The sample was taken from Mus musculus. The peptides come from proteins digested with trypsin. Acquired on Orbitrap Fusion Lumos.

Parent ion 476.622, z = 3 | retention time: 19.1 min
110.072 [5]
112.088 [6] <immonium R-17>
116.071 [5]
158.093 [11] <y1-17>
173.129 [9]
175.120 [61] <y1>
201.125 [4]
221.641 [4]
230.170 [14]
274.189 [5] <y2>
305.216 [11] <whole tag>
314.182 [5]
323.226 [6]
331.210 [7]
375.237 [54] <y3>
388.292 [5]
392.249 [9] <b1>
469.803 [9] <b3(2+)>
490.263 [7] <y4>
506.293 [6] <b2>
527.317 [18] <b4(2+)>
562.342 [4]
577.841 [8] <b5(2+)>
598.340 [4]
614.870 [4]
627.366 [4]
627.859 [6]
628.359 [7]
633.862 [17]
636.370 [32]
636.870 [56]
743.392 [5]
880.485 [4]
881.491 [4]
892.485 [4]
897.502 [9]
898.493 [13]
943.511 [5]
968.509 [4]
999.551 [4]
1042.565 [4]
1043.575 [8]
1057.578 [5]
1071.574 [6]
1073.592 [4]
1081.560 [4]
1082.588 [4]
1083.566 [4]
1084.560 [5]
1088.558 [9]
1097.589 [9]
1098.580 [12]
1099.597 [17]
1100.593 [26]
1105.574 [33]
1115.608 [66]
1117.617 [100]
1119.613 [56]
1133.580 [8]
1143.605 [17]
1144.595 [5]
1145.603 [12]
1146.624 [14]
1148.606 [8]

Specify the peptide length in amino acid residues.
7 residues.

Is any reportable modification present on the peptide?
Yes, a TMTpro tag on the N-terminus and a TMTpro tag on K3.

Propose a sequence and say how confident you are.
[TMTpro]-SNK[TMTpro]DTVR (98%)

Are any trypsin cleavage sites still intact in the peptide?
After K3; 1 in total.